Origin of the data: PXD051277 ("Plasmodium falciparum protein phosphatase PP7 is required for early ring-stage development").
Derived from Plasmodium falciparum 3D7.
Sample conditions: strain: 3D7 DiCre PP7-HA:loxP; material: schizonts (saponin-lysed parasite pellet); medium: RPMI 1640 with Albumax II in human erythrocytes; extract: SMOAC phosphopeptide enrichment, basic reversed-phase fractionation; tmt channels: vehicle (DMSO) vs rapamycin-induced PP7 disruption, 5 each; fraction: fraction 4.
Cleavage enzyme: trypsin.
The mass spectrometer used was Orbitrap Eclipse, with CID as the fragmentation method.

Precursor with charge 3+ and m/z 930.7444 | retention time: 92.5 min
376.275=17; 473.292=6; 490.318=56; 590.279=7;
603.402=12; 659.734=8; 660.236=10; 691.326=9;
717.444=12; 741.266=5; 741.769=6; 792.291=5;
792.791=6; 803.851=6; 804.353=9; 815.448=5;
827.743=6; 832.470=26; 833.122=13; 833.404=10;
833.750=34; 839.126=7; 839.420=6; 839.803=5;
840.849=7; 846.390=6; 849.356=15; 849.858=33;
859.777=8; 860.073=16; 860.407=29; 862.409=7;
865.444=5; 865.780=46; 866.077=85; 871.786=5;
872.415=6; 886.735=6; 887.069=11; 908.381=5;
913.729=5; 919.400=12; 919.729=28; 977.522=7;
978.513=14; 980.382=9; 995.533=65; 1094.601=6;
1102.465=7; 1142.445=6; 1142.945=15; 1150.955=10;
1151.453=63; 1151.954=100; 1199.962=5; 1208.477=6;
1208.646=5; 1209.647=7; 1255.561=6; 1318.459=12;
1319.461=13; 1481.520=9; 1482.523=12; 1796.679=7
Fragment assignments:
- 376.275: y1 +K(tmt)
- 490.318: y2 +N
- 603.402: y3 +L
- 717.444: y4 +N
- 832.470: y5 +D
- 995.533: y6 +Y
- 1094.601: y7 +V
- 1208.646: y8 +N
- 590.279: b3 +(tmt)-EC(cam)A
- 691.326: b4 +T
- 908.381: b6 +GC(cam)
- 1318.459: b9 +S(ph)NE
- 1481.520: b10 +Y
- 473.292: y2-NH3
- 815.448: y5-NH3
- 977.522: y6-H2O
- 978.513: y6-NH3
- 1209.647: y8 iso1
- 1319.461: b9 iso1
- 1482.523: b10 iso1
Matches:
#1 (tmt)-EC(cam)ATGC(cam)S(ph)NEYTNVYDNLNK(tmt) 98%
Intensity explained: 31%
Bonds covered: 13 of 18
Precursor neutral mass: 2789.211 Da
Order not fixed by the main ion series: E1-A3, G5-C6, S7-E9